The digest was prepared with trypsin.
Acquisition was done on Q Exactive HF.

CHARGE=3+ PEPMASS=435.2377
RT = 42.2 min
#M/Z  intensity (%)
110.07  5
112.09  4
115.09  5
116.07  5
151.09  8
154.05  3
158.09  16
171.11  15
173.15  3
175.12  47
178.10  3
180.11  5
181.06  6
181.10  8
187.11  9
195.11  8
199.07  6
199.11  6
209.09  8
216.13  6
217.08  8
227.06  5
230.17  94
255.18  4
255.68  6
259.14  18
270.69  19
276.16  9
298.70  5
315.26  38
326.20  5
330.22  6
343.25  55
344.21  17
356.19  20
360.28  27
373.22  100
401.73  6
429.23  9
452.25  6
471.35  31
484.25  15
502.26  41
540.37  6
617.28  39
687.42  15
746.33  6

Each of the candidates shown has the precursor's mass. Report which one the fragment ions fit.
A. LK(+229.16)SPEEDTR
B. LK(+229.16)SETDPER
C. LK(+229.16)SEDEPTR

Answer: C

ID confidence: very high
Fragment ions: 112.09 -> imm R-NH3, 158.09 -> y1-NH3+, 171.11 -> internal PT-CO, 175.12 -> y1+, 181.10 -> internal PT-H2O, 187.11 -> y3++, 199.07 -> internal SE-H2O, 199.11 -> internal PT, 217.08 -> internal SE, 230.17 -> intact tag, 259.14 -> y2-NH3+, 270.69 -> b3-H2O++, 276.16 -> y2+, 344.21 -> b4++, 356.19 -> y3-NH3+, 373.22 -> y3+, 401.73 -> b5++, 429.23 -> precursor-H2O+++, 471.35 -> b2+, 484.25 -> y4-H2O+, 502.26 -> y4+, 540.37 -> b3-H2O+, 617.28 -> y5+, 687.42 -> b4+, 746.33 -> y6+